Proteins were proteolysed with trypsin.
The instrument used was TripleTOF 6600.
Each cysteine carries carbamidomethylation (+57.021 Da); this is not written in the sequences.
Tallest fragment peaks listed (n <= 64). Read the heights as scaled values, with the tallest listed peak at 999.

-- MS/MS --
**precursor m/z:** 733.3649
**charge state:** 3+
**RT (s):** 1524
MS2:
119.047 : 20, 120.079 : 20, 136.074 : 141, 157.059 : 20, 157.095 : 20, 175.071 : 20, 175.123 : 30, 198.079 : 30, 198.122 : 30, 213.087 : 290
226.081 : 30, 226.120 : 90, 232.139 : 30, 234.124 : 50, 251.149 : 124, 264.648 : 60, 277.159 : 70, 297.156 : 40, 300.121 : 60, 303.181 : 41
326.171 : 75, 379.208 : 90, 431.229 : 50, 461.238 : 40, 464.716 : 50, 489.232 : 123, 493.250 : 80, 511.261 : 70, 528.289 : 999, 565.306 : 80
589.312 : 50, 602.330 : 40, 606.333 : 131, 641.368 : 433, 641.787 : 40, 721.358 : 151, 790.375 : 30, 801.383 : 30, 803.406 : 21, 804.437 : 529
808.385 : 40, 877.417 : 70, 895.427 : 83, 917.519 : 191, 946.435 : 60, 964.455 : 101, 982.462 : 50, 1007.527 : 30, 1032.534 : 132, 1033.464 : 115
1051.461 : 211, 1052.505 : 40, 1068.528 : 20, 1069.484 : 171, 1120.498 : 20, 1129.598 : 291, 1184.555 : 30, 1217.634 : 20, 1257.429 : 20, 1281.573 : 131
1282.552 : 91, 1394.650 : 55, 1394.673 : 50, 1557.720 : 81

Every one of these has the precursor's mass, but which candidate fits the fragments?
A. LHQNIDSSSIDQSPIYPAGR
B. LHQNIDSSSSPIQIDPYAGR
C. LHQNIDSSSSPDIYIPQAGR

The peptide is LHQNIDSSSSPDIYIPQAGR (C). Matches among the b and y ions: 10 for A, 14 for B and 23 for C.

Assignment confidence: confident
Annotated peaks:
528.29,y5
804.44,y7
641.37,y6
1129.60,y10
213.09,int(PD)
1051.46,b10-18
917.52,y8
1069.48,b10
721.36,b6
136.07,imm(Y)
1032.53,y9
606.33,b5
1281.57,b12
251.15,b2
489.23,int(PDIY)
964.46,b9-18
226.12,int(PQ)
379.21,b3
895.43,b8
1557.72,b14
493.25,b4
565.31,y10^2
326.17,int(PDI)
877.42,b8-18
511.26,y5-17
264.65,y5^2
300.12,int(SPD)
1394.65,b13
431.23,y4
589.31,b5-17
982.46,b9
303.18,y3
297.16,int(PQA)
808.39,b7
198.12,int(PQ-28)
232.14,y2
790.38,b7-18
157.06,int(SS-18)
175.07,int(SS)